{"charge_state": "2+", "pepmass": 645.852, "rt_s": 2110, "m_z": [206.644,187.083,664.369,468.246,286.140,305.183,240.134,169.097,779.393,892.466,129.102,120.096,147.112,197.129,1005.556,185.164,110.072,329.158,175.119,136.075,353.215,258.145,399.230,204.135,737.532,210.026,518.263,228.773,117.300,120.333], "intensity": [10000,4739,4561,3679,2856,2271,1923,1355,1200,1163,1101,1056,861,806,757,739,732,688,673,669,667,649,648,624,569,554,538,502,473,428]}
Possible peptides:
1. EGVILDPVYTGK: high, 99%
Molecular formula: C59H95N13O19
Theoretical neutral mass: 1289.6867 Da
Intensity explained: 47%
Bonds covered: 8 of 11
Protein: Putative 1-aminocyclopropane-1-carboxylate deaminase (PF0010, Q8U4R3)
Taxon: Pyrococcus furiosus
Measured neutral mass: 1289.689 Da
Residues the ladder does not order: E1-V3, P7-V8
Matched peaks:
664.369 y6
468.246 y4
286.140 b3
305.183 y3
779.393 y7
892.466 y8
129.102 y1-H2O
147.112 y1
197.129 PV internal
1005.556 y9
136.075 imm. Y
258.145 a3
399.230 b4
204.135 y2
518.263 PVYTG internal

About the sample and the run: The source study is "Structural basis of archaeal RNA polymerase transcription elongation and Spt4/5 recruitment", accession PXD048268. The sample was prepared from Pyrococcus furiosus. Digestion protease: trypsin. Acquisition was done on Q Exactive HF.